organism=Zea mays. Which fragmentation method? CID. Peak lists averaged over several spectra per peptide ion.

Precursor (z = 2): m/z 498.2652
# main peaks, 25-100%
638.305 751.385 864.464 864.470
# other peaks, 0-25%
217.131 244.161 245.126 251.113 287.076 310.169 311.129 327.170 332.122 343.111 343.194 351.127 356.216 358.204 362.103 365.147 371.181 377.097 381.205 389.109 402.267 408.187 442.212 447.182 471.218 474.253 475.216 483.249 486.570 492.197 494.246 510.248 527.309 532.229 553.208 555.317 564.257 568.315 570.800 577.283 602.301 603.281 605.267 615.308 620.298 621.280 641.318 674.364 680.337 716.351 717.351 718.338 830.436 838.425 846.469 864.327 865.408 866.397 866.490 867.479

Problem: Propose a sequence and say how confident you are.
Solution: MLLQEAYK
Match probability: 99%

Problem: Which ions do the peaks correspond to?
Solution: a2 at 217.131, b2 at 245.126, y2 at 310.169, b3 at 358.204, internal LQE at 371.181, y3 at 381.205, internal QEAY at 492.197, y4 at 510.248, b5 at 615.308, y5-H2O at 620.298, y5-NH3 at 621.280, y5 at 638.305, y6 at 751.385, y7-H2O at 846.469, y7 at 864.470

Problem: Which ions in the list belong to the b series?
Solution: b2, b3 and b5.

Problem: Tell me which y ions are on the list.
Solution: y2, y3, y4, y5, y6 and y7.

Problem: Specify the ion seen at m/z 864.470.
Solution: The ion y7 accounts for m/z 864.470: the last 7 residues (LLQEAYK), charge 1+.